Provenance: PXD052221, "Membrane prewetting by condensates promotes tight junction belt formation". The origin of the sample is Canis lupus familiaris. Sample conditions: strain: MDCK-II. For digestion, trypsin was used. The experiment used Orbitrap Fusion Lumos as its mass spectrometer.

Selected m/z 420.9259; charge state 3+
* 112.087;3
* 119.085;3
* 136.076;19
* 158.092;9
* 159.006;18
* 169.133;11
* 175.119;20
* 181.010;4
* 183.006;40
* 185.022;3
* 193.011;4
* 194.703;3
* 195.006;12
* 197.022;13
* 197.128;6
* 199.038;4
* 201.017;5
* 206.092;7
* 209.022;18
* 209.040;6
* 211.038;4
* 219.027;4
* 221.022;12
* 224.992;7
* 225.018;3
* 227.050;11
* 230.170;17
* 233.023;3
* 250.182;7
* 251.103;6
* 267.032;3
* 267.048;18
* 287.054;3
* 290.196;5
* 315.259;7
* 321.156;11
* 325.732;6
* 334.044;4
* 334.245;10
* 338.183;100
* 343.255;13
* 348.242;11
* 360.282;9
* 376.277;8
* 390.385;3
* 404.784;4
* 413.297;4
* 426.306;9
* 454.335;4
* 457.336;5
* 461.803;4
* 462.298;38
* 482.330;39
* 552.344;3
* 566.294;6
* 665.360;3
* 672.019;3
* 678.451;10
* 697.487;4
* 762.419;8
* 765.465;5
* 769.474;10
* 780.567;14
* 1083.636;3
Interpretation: (tmt)-IRPVLDYR (near certain)
Modifications: a TMT 6/10/11-plex tag on the N-terminus; Mass error: +0.5 ppm; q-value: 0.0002; Measured neutral mass: 1259.756 Da
Annotation: R-NH3 immonium (112.09); Y immonium (136.08); y1-NH3 (158.09); internal-PV-CO (169.13); y1 (175.12); internal-PV (197.13); whole tag (230.17); b2^2 (250.18); b3-NH3^2 (290.20); a1 (315.26); y2-NH3 (321.16); y2 (338.18); b1 (343.26); b4^2 (348.24); b5^2 (404.78); b6^2 (462.30); b2-NH3 (482.33); y4 (566.29); y5 (665.36); b4-NH3 (678.45); y6 (762.42)